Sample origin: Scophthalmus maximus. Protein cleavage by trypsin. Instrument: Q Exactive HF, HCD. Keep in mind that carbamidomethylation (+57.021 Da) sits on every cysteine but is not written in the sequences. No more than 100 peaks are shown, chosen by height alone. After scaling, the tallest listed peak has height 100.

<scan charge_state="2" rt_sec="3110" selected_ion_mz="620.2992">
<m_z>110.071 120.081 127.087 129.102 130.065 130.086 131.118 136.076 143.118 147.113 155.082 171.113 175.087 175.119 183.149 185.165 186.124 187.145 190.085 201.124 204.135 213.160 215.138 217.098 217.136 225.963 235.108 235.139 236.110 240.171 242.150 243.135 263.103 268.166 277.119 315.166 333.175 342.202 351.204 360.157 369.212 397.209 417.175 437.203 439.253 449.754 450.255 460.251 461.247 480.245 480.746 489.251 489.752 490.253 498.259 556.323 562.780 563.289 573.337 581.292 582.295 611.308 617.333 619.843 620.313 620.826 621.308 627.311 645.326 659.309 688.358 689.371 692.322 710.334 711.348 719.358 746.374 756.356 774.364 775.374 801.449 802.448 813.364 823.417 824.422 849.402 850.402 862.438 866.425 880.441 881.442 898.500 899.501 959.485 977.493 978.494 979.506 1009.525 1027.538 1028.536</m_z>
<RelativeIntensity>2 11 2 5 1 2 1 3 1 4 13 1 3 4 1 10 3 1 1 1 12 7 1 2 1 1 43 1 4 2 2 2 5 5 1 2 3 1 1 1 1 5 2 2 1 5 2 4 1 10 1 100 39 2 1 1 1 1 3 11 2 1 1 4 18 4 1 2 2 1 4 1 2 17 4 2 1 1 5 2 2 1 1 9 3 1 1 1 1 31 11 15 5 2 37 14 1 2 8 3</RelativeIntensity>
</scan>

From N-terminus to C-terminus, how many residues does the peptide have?
The peptide has 11 residues.

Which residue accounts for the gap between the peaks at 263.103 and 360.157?
The match is proline (P): gap 97.054, residue mass 97.053.

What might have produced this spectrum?
DFPGIETFEGK 99%

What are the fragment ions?
120.081 imm(F), 127.087 internal PG-CO, 129.102 y1-H2O, 130.086 y1-NH3, 143.118 internal GI-CO, 147.113 y1, 155.082 internal PG, 171.113 internal GI, 186.124 y2-H2O, 204.135 y2, 215.138 internal IE-CO, 235.108 a2, 236.110 a2 13C, 243.135 internal IE, 263.103 b2, 268.166 internal PGI, 277.119 internal FE, 315.166 y3-H2O, 333.175 y3, 360.157 b3, 397.209 internal PGIE, 417.175 b4, 480.245 y4, 489.251 y9++, 489.752 y9++ 13C, 490.253 y9++ 13C2, 498.259 internal PGIET, 562.780 y10++, 581.292 y5, 582.295 y5 13C, 645.326 internal PGIETF, 659.309 b6, 692.322 y6-H2O, 710.334 y6, 823.417 y7, 824.422 y7 13C, 862.438 y8-H2O, 880.441 y8, 881.442 y8 13C, 959.485 y9-H2O, 977.493 y9, 978.494 y9 13C, 979.506 y9 13C2
Likely co-fragmented peptide: VIEPLDIGIDR [z=2] - 175.119 y1, 213.160 b2, 342.202 b3, 439.253 b4, 460.251 y4, 573.337 y5, 688.358 y6, 801.449 y7, 898.500 y8, 1027.538 y9